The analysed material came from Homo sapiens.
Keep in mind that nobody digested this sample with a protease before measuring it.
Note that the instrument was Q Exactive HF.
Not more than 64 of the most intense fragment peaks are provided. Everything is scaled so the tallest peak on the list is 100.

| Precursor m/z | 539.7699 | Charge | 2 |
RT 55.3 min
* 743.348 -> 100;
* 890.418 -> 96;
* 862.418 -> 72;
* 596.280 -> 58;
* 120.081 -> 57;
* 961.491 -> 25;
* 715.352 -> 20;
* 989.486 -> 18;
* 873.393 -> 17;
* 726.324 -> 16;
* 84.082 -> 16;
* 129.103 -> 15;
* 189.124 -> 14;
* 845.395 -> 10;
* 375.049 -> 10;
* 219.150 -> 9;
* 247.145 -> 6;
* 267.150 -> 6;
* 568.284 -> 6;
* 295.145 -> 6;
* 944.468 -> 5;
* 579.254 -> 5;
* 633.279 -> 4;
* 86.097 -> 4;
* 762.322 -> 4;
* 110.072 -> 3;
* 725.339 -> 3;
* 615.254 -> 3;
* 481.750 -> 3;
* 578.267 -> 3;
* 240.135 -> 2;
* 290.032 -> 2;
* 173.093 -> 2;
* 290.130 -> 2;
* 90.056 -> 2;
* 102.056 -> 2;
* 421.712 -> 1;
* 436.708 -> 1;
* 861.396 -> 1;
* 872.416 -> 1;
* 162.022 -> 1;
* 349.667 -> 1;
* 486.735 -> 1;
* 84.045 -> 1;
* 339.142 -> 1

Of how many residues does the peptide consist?
9 amino acid residues.

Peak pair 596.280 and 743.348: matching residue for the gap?
The two peaks differ by 147.068; this matches phenylalanine (F), residue mass 147.068.

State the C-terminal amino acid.
Alanine (A).

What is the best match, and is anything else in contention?
- KENSHFFVA (firm)

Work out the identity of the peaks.
90.056 (y1), 189.124 (y2), 596.280 (b5), 743.348 (b6), 890.418 (b7), 989.486 (b8), 240.135 (b2-H2O), 578.267 (b5-H2O), 579.254 (b5-NH3), 290.130 (b5-NH3^2), 725.339 (b6-H2O), 726.324 (b6-NH3), 873.393 (b7-NH3), 436.708 (b7-H2O^2), 486.735 (b8-NH3^2), 568.284 (a5), 715.352 (a6), 862.418 (a7), 961.491 (a8), 219.150 (int(FV-CO)), 247.145 (int(FV)), 267.150 (int(FF-CO)), 295.145 (int(FF)), 339.142 (int(NSH)), 84.045 (E-H2O immonium), 84.082 (K-NH3 immonium), 102.056 (E immonium), 110.072 (H immonium), 120.081 (F immonium)